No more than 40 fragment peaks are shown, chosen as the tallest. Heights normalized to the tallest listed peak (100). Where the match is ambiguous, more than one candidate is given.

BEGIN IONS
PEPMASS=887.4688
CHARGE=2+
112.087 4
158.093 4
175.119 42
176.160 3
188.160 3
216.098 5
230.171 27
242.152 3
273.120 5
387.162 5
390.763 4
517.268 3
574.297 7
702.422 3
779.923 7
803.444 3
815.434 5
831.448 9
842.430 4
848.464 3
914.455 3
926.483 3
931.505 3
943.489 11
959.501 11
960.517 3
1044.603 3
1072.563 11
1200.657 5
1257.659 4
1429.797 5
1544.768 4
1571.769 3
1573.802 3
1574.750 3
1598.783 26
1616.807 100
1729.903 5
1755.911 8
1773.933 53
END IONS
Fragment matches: 175.12 -> y1 +R, 517.27 -> y4 +LND, 574.30 -> y5 +G, 815.43 -> y7 +LQ, 943.49 -> y8 +Q, 1429.80 -> y10 +K[TMT6plex]E, 779.92 -> y11(2+) +E, 216.10 -> b2 +TN, 831.45 -> b5 +EK[TMT6plex]E, 959.50 -> b6 +Q, 1072.56 -> b7 +L, 1200.66 -> b8 +Q, 1257.66 -> b9 +G, 158.09 -> y1-NH3, 273.12 -> y2-NH3, 387.16 -> y3-NH3, 926.48 -> y8-NH3, 803.44 -> a5, 931.51 -> a6, 1773.93 -> precursor, 112.09 -> R-NH3 immonium, 230.17 -> whole tag
Best hit: TNEK[TMT6plex]EQLQGLNDR - 99%
Theoretical neutral mass: 1772.9220 Da
Precursor error: +0.6 ppm
Explained intensity: 56%
Backbone bonds with an ion: 8 of 12
Protein: Alpha-internexin (Ina, P46660)
Species: Mus musculus
Precursor neutral mass: 1772.923 Da
Residues the ladder does not order: T1-N2, K4-E5, L10-D12

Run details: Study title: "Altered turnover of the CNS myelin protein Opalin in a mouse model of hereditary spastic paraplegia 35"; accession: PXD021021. Species sampled: Mus musculus. Conditions of this sample: material: brain myelin; mixed conditions: wild type and FA2H knockout at 6, 13 and 17 months. Proteolysis was carried out with trypsin. Run on LTQ Orbitrap Velos. Fragment m/z values are singly charged equivalents where a charge could be assigned, and as recorded otherwise.